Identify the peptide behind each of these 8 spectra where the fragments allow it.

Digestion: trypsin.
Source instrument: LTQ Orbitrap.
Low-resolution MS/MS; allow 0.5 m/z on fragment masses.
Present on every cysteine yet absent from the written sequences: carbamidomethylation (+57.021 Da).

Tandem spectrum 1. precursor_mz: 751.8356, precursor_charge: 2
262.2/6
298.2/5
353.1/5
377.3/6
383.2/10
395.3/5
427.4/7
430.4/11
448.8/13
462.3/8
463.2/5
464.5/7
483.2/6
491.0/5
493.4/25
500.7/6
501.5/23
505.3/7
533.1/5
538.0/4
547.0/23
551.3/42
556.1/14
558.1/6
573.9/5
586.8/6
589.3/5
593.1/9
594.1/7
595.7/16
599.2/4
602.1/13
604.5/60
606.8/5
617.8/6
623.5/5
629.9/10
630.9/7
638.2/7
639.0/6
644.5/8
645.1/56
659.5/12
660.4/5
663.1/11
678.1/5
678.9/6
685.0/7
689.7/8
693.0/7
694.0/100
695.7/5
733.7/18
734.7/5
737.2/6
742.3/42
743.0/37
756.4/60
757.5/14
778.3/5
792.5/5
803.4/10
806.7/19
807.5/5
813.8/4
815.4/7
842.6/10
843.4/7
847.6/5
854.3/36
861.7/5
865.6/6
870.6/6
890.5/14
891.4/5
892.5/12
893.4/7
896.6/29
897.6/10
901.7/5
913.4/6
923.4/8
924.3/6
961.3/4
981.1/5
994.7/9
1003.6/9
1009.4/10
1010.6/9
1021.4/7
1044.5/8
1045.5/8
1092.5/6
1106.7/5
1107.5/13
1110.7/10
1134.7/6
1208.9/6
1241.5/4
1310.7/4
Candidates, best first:
* VPTLAS(+79.97)PSAAS(+79.97)VSR, probability 0.80
* VPTLAS(+79.97)PSAASVS(+79.97)R, probability 0.15
The peaks do not settle the modification site.
Peak assignments (best match): 262.2 y2; 298.2 b3; 383.2 a4; 430.4 y4-H3PO4; 501.5 y5-H3PO4; 547.0 y10^2; 551.3 b6-H3PO4; 599.2 y5; 659.5 y7-H3PO4; 660.4 y7-H3PO4 M+1; 743.0 precursor-H2O^2; 756.4 y8-H3PO4; 815.4 b8-H2O; 854.3 y8; 923.4 y9-H3PO4; 924.3 y9-H3PO4 M+1; 1021.4 y9; 1044.5 b11-H3PO4; 1092.5 y10; 1107.5 y11-H3PO4; 1241.5 b12; 1310.7 b13-H2O

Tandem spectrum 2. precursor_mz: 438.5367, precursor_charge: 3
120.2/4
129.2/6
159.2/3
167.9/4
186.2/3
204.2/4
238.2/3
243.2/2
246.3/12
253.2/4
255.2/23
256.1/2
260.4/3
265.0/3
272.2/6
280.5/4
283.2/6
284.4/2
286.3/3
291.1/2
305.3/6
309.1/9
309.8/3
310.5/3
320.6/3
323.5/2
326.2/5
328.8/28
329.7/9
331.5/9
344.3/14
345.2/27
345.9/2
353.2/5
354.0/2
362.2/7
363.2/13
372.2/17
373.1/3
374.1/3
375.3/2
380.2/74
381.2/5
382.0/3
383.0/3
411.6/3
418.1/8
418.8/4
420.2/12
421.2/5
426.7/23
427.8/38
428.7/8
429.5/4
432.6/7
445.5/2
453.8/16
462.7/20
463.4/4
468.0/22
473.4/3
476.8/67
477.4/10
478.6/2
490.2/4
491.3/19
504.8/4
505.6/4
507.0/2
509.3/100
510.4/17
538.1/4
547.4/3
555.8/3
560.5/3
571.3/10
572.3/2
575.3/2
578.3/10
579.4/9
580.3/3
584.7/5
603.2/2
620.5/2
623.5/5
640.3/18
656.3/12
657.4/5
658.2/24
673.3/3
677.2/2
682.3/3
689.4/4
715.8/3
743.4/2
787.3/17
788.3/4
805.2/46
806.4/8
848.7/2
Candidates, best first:
* KGT(+79.97)GFSFFGTGK, probability 0.99
Peak assignments: 255.2 y5^2; 326.2 b4-H3PO4; 328.8 y6^2; 345.2 y4-NH3; 362.2 y4; 363.2 y7-H2O^2; 372.2 y7^2; 427.8 b8-H3PO4^2; 476.8 b8^2; 491.3 y5-H2O; 509.3 y5; 510.4 y5 M+1; 571.3 b5; 572.3 b5 M+1; 640.3 b6-H2O; 656.3 y6; 657.4 y6 M+1; 658.2 b6; 743.4 y7; 787.3 b7-H2O; 805.2 b7; 806.4 b7 M+1

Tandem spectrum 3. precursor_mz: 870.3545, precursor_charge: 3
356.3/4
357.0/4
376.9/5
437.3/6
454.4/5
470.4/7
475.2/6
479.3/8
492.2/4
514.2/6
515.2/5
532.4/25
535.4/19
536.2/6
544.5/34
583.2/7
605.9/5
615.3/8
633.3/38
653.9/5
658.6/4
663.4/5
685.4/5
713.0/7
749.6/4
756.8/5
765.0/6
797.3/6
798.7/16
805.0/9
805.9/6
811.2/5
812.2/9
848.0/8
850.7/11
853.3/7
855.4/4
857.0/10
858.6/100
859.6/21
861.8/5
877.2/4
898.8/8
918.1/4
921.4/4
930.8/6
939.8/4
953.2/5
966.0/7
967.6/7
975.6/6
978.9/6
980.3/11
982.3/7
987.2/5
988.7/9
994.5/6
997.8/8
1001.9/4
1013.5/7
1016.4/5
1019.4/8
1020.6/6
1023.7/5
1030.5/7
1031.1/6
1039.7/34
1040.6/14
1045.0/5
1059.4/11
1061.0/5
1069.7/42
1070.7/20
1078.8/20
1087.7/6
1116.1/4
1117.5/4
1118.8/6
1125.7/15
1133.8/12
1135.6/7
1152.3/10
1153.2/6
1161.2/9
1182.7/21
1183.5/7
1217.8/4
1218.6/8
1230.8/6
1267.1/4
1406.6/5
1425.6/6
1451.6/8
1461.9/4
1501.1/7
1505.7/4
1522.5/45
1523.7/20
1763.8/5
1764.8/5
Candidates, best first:
* QPVEPAS(+79.97)DDSDDDAPEEVTGTQAR, probability 0.80
* QPVEPASDDS(+79.97)DDDAPEEVTGTQAR, probability 0.10
The peaks do not settle the modification site.
Peak assignments (best match): 475.2 y4; 514.2 y5-H2O; 532.4 y5; 544.5 y10^2; 615.3 y6-H2O; 633.3 y6; 713.0 b14-H3PO4^2; 921.4 b9-H3PO4; 988.7 b18^2; 994.5 y18^2; 1019.4 b9; 1020.6 b9 M+1; 1039.7 b19^2; 1059.4 b20-H2O^2 or b20-NH3^2; 1069.7 b21-H3PO4^2 or y20-H2O^2; 1078.8 y20^2; 1087.7 y10; 1133.8 b22-H3PO4^2; 1182.7 b22^2; 1451.6 b13; 1522.5 b14

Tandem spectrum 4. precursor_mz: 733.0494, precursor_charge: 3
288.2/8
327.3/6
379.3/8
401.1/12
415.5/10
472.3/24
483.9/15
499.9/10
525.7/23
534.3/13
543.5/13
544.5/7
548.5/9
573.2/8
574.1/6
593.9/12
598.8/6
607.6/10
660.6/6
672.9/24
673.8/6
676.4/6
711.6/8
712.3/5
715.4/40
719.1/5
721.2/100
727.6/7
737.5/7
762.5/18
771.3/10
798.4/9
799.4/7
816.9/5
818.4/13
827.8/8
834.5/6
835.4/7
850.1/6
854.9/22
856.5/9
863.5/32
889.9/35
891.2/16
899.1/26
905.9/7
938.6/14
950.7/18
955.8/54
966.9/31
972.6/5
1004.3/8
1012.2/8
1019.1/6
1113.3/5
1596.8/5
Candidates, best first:
* QPSLGGGGTPPTT(+79.97)PAAALAALLR, probability 0.35
* QPSLGGGGT(+79.97)PPTTPAAALAALLR, probability 0.25
* QPS(+79.97)LGGGGTPPTTPAAALAALLR, probability 0.25
* QPSLGGGGTPPT(+79.97)TPAAALAALLR, probability 0.05
The peaks do not settle the modification site.
Peak assignments (best match): 288.2 y2; 401.1 y3; 472.3 y4; 483.9 y10^2; 525.7 b12^2 or y11-H3PO4^2; 543.5 y5; 607.6 b13-H2O^2; 672.9 y14-H3PO4^2; 727.6 y7; 737.5 b9-H2O; 762.5 b17-H2O^2; 771.3 b17^2; 798.4 y8; 827.8 b18^2; 834.5 b10-H2O; 835.4 b10-NH3; 850.1 b20-H3PO4^2; 863.5 b19^2; 889.9 b20-H2O^2; 899.1 b20^2; 955.8 b21^2; 966.9 y10; 1012.2 b22^2

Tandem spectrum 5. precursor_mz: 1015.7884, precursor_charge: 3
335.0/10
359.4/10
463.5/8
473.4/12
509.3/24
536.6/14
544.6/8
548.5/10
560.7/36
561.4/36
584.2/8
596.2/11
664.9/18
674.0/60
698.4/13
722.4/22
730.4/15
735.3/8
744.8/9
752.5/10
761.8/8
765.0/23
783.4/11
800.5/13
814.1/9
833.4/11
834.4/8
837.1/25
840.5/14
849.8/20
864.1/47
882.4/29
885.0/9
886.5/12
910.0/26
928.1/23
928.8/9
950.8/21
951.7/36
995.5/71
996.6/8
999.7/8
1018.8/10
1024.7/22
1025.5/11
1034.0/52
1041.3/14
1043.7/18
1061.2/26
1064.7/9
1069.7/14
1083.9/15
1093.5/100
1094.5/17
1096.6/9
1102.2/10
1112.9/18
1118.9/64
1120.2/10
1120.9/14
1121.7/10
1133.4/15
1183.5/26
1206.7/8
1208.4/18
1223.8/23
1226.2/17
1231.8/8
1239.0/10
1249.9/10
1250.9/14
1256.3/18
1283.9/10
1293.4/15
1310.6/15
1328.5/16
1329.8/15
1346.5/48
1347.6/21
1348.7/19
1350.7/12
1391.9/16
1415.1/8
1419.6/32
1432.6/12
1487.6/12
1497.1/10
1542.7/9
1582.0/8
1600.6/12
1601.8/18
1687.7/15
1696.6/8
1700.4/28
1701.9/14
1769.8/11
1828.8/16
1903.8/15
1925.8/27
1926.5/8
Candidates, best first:
* LGSS(+79.97)SGLQGLLPSAAS(+79.97)LPEPADDDALM(+15.99)TR, probability 0.35
* LGS(+79.97)SSGLQGLLPSAAS(+79.97)LPEPADDDALM(+15.99)TR, probability 0.30
* LGSSS(+79.97)GLQGLLPSAAS(+79.97)LPEPADDDALM(+15.99)TR, probability 0.30
The peaks do not settle the modification site.
Peak assignments (best match): 560.7 y10^2; 584.2 b7-H3PO4; 674.0 y12^2; 722.4 y6; 730.4 y13^2; 744.8 b16-H3PO4^2; 765.0 y14-H3PO4^2; 800.5 y15-H3PO4^2; 849.8 y15^2 or b18-H3PO4^2; 882.4 b10-H3PO4; 885.0 y16^2; 928.1 y18-H3PO4^2 or y17^2; 995.5 b11-H3PO4; 996.6 b11-H3PO4 M+1; 1093.5 b11; 1094.5 b11 M+1; 1118.9 y21^2; 1206.7 b25-H3PO4^2; 1239.0 y23^2; 1346.5 y12; 1347.6 y12 M+1; 1419.6 b15; 1925.8 b19

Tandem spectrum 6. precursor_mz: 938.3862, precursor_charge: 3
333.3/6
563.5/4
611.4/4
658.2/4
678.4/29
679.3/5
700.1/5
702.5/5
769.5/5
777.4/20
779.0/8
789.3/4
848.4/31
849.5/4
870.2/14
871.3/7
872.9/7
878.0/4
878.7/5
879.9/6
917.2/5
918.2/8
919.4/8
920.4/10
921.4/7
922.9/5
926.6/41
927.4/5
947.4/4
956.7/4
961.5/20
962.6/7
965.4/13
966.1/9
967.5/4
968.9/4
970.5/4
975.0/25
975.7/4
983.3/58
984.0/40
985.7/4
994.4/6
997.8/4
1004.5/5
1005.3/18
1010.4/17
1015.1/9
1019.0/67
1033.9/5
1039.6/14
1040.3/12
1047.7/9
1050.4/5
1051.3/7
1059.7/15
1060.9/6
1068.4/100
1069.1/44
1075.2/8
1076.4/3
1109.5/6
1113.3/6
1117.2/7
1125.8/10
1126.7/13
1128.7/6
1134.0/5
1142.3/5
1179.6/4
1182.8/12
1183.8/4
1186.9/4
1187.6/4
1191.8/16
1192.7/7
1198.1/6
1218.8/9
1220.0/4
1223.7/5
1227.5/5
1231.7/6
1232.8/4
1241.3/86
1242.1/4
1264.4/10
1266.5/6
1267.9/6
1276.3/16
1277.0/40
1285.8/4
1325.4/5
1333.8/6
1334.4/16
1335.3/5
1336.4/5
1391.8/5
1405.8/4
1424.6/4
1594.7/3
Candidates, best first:
* T(+79.97)ASCAGTACVNSFGDEQLAVDM(+15.99)VADK, probability 0.35
* TAS(+79.97)CAGTACVNSFGDEQLAVDM(+15.99)VADK, probability 0.05
* TASCAGTACVNS(+79.97)FGDEQLAVDM(+15.99)VADK, probability 0.05
* TASCAGT(+79.97)ACVNSFGDEQLAVDM(+15.99)VADK, probability 0.05
The peaks do not settle the modification site.
Peak assignments (best match): 777.4 y14^2; 870.2 b17-H3PO4^2; 878.0 y16^2; 926.6 b18-H3PO4^2; 961.5 b10-H3PO4; 962.6 b10-H3PO4 M+1; 1069.1 b21-H3PO4^2; 1182.8 b22-H2O^2; 1191.8 b22^2; 1227.5 b24-H3PO4^2; 1241.3 b23^2; 1277.0 b24^2; 1334.4 b25^2

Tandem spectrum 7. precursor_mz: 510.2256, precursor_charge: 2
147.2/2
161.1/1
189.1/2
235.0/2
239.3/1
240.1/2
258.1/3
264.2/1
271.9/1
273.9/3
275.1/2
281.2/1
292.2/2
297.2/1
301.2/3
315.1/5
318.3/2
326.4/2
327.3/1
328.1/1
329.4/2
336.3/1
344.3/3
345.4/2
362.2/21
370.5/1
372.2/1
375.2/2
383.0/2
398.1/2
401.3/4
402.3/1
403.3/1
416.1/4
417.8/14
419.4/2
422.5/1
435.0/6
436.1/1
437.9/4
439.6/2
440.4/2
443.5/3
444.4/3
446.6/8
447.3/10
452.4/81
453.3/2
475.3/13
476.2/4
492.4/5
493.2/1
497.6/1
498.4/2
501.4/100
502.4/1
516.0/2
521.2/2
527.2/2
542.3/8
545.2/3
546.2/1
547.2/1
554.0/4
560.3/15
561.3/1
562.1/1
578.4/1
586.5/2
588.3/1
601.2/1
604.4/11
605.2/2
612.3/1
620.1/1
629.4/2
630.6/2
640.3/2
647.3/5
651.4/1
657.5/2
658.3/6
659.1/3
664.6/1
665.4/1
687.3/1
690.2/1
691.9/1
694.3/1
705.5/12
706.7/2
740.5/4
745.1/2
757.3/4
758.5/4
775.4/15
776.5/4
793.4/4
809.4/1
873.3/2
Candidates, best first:
* S(+79.97)FTELSQK, probability 0.98
Peak assignments: 147.2 y1; 258.1 y2-NH3; 315.1 b2; 318.3 b3-H3PO4; 362.2 y3; 416.1 b3; 417.8 y7-H2O^2; 447.3 b4-H3PO4; 475.3 y4; 476.2 y4 M+1; 501.4 precursor-H2O^2; 527.2 b4-H2O; 545.2 b4; 546.2 b4 M+1; 560.3 b5-H3PO4; 561.3 b5-H3PO4 M+1; 604.4 y5; 605.2 y5 M+1; 647.3 b6-H3PO4; 658.3 b5; 659.1 b5 M+1; 705.5 y6; 706.7 y6 M+1; 775.4 b7-H3PO4; 776.5 b7-H3PO4 M+1

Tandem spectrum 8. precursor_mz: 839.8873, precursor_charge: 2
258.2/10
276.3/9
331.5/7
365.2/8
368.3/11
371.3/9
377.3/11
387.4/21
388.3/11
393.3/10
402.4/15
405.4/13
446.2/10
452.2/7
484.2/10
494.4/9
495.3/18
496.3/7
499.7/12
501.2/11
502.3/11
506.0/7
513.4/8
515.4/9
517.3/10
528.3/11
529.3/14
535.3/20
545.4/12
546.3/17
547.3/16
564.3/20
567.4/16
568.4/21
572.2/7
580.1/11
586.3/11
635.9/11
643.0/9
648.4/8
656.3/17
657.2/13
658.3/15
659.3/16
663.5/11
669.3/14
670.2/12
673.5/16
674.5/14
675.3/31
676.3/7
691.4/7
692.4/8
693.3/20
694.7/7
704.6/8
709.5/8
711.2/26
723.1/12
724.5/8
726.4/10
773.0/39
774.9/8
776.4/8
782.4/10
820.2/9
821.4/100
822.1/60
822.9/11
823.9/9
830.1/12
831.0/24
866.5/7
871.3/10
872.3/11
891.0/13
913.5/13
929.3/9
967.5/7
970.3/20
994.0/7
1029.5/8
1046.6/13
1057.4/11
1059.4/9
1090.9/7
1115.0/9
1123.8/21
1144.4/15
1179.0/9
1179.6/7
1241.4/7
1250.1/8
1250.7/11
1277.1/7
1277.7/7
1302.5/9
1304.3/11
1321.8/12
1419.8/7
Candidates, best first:
* SFAASASSGSS(+79.97)SGLAALK, probability 0.45
* SFAASASSGS(+79.97)SSGLAALK, probability 0.45
* SFAASASSGSSS(+79.97)GLAALK, probability 0.10
The peaks do not settle the modification site.
Peak assignments (best match): 377.3 b4; 402.4 y4; 446.2 b5-H2O; 515.4 y5; 529.3 y11^2; 535.3 b6; 572.2 y6; 659.3 y7; 691.4 b8-H2O; 831.0 precursor-H2O^2; 872.3 y10-H3PO4; 913.5 y9; 970.3 y10; 1046.6 y12-H3PO4; 1057.4 y11; 1144.4 y12; 1179.6 b14-H3PO4; 1302.5 y14